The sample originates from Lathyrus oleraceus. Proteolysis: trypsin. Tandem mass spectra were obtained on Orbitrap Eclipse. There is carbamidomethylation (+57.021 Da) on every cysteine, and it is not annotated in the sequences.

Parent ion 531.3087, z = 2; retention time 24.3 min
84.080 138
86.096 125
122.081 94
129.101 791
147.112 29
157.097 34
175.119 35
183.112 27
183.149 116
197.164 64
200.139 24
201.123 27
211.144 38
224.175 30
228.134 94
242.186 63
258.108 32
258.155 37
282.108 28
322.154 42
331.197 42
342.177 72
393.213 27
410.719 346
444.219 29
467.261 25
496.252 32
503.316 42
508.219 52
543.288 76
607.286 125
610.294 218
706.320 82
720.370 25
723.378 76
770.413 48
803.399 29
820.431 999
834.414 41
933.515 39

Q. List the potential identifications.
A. KIPINYASR
ID confidence: high, 99%
Alternatives: -

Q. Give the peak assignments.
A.
imm. K-NH3	84.08
imm. L/I	86.10
y(1)	175.12
internal IP-CO	183.15
internal IN-CO	200.14
internal IP	211.14
b(2)-H2O	224.18
internal IN	228.13
b(2)	242.19
y(7)^2	410.72
y(8)^2	467.26
y(4)	496.25
y(5)	610.29
y(6)	723.38
y(7)-NH3	803.40
y(7)	820.43
y(8)	933.52

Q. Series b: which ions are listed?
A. b2.

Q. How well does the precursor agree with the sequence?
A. Expected m/z 531.3087; deviation -0.1 ppm.